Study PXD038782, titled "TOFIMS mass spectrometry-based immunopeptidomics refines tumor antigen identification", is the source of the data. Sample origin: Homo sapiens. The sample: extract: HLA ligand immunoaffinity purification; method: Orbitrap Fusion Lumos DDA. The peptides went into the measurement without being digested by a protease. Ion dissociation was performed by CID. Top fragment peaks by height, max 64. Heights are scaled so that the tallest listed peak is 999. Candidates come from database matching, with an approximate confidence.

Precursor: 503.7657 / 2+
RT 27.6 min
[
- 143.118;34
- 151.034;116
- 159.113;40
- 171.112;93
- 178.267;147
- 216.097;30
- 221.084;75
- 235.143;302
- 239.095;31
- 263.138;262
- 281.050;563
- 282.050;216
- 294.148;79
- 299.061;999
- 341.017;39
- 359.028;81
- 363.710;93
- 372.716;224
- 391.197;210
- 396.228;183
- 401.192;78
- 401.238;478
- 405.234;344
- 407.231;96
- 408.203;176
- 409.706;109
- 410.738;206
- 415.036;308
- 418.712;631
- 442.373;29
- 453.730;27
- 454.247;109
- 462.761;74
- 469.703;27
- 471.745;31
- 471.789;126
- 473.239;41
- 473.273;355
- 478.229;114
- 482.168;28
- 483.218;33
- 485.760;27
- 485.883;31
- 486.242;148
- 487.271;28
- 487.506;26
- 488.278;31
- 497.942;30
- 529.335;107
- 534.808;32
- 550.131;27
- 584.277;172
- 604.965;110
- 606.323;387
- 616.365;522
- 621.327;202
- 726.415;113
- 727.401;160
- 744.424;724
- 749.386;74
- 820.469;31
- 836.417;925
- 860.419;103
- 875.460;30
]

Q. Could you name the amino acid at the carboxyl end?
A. Lysine, written K.

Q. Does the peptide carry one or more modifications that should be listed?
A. Yes, list oxidation on M8.

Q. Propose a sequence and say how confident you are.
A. AVSQDVLM(+15.99)K (high)

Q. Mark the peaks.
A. y2 (294.148) | y3 (407.231) | y5 (621.327) | y6 (749.386) | y7 (836.417) | y7 2+ (418.712) | b2 (171.112) | b8 (860.419) | y7-H2O 2+ (409.706) | b5-H2O (483.218) | a2 (143.118)

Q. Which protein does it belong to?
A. Importin-13 (IPO13, O94829), residues 571 to 579.